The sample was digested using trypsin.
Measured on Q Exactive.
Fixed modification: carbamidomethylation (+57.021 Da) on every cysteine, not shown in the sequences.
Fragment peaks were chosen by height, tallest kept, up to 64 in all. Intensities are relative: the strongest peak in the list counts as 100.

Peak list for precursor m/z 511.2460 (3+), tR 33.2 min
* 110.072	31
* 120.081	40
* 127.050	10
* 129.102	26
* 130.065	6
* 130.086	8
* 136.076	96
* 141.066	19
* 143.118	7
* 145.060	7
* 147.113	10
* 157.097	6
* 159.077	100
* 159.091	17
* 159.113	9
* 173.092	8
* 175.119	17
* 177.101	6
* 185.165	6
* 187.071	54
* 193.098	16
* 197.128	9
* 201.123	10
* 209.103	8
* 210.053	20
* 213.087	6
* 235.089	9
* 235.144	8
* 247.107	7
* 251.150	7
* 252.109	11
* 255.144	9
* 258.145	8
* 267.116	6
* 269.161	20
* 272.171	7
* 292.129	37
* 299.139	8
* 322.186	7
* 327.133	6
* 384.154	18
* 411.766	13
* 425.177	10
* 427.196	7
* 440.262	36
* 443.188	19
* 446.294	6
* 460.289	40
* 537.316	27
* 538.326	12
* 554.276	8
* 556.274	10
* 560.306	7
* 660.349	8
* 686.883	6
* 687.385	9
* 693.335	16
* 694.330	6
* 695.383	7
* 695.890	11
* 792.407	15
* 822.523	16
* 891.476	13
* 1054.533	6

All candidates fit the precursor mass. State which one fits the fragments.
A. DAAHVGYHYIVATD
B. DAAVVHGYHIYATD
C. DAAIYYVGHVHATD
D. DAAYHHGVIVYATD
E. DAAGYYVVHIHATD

Answer: E, DAAGYYVVHIHATD. Number of matched b and y ions: 2 for A, 2 for B, 3 for C, 3 for D and 8 for E.

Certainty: 0.99
What each peak is: 110.07: Imm-H | 136.08: Imm-Y | 159.08: a2 | 187.07: b2 | 235.09: y2 | 292.13: int AGY | 322.19: int IHA | 384.15: int GYY | 425.18: y4-H2O | 443.19: y4 | 556.27: y5 | 693.34: y6 | 792.41: y7 | 891.48: y8 | 1054.53: y9